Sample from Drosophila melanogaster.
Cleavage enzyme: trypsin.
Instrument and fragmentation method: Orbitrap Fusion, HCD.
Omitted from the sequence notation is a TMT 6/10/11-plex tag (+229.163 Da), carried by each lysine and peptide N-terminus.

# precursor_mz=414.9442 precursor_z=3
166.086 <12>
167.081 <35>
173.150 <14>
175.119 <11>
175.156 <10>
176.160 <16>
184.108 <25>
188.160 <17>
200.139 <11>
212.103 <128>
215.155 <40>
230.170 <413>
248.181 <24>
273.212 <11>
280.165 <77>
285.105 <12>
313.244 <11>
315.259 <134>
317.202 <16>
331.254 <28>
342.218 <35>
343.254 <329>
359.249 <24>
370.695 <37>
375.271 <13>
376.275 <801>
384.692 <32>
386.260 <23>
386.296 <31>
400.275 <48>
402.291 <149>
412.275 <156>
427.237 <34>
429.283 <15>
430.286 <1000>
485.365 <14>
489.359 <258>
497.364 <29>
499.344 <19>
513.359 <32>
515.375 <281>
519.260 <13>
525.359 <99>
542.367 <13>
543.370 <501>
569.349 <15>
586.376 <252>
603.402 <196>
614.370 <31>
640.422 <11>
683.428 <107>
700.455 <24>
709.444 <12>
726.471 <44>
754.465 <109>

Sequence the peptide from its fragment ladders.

Precursor m/z = 414.9442, charge = 3+, neutral mass = 1241.811 Da.

y ladder (C-terminus first), start = water + proton (19.018):
y1 376.275: +357.257 = K(+229.16)
y2 489.359: +113.084 = L/I
y3 603.402: +114.043 = N
y4 700.455: +97.053 = P
From the final y ion to the full peptide (MH+): 542.36 = a stretch of undetermined residues

b ions in order from the N-terminus, measured from a proton (1.007):
b1 343.254: +342.247 = L/I with the terminal +229.16
b2 430.286: +87.032 = S
b3 543.370: +113.084 = L/I
b4 640.422: +97.052 = P
b5 754.465: +114.043 = N
From the final b ion to the full peptide (MH+, water subtracted): 470.34 = possibly K(+229.16) + L/I

The peptide matched here is LSLPNIK; its mass is calculated as 1241.811 Da. Note that the steps do not separate L from I.

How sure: 99%
What each peak is:
376.28,y1
489.36,y2
603.40,y3
700.46,y4
343.25,b1
430.29,b2
543.37,b3
640.42,b4
754.47,b5
359.25,y1-NH3
586.38,y3-NH3
683.43,y4-NH3
342.22,y4-NH3 2+
412.28,b2-H2O
525.36,b3-H2O
315.26,a1
402.29,a2
515.38,a3
726.47,a5
184.11,int(PN-CO)
212.10,int(PN)
230.17,whole tag